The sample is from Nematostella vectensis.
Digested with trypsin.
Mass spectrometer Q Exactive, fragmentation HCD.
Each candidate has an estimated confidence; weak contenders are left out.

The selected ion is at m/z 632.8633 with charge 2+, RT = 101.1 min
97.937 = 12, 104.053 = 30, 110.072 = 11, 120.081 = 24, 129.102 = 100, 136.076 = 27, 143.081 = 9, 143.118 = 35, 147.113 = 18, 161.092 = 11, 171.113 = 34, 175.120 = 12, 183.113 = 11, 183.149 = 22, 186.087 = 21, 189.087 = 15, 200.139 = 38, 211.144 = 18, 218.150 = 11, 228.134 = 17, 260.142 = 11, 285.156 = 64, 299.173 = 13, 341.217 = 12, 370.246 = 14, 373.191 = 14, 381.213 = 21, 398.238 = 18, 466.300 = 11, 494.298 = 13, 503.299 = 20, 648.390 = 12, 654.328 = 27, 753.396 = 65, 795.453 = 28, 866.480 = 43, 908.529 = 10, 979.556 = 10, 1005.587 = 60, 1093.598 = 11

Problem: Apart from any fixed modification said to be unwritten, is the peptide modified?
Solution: Negative.

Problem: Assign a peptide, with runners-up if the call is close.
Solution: KMPLFGLGVFR
Probability correct: 95%

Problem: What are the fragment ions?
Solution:
1005.59: y9
104.05: M immonium
795.45: y7
120.08: F immonium
503.30: y9(2+)
228.13: int GLG
175.12: y1
648.39: y6
260.14: b2
908.53: y8
Apparently also in the isolation window: VANLLVC[+57.0215]LYAK (2+, m/z 632.36): y1 147.11, b2 171.11, y2 218.15, b3 285.16, y3 381.21, b4 398.24, y4 494.30, y5 654.33, y6 753.40, y7 866.48